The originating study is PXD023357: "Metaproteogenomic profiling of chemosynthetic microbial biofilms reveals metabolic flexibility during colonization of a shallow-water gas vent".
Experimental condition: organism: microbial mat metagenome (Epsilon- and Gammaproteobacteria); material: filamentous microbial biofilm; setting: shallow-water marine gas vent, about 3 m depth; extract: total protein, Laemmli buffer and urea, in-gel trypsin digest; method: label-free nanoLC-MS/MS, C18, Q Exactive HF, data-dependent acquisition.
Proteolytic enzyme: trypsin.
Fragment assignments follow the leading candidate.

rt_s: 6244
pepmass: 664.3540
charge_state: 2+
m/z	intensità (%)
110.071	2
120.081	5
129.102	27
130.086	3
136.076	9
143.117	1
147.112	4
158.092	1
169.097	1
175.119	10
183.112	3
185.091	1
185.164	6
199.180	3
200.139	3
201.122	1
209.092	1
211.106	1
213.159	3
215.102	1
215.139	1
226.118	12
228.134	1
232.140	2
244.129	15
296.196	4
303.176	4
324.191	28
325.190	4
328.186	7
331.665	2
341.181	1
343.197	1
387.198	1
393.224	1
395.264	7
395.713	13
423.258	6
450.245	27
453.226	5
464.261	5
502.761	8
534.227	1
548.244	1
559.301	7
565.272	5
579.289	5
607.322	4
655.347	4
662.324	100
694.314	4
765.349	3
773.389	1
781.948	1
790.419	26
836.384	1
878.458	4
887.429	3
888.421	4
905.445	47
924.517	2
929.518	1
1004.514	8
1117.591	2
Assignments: 175.119 y1 +R, 232.140 y2 +G, 303.176 y3 +A, 450.245 y4 +F, 565.272 y5 +D, 662.324 y6 +P, 331.665 y6^2+, 790.419 y7 +K, 395.713 y7^2+, 905.445 y8 +D, 453.226 y8^2+, 1004.514 y9 +V, 502.761 y9^2+, 1117.591 y10 +L, 559.301 y10^2+, 211.106 b2 +[Gln->pyro-Glu]-QV, 324.191 b3 +L, 423.258 b4 +V, 878.458 b8, 158.092 y1-NH3, 548.244 y5-NH3, 773.389 y7-NH3, 387.198 y7-NH3^2+, 887.429 y8-H2O, 888.421 y8-NH3, 183.112 a2, 296.196 a3, 395.264 a4, 655.347 parent-H2O^2+, 185.164 int. VL-CO, 213.159 int. VL, 215.102 int. VD, 244.129 int. DK, 328.186 int. LVD, 341.181 int. DKP, 343.197 int. VDK, 120.081 immonium F
Top hit: [Gln->pyro-Glu]-QVLVDKPDFAGR (prob. 99%)
Molecular formula: C60H94N16O18 | Calculated monoisotopic mass: 1326.6932 Da | Error: +0.2 ppm | Precursor neutral mass: 1326.693 Da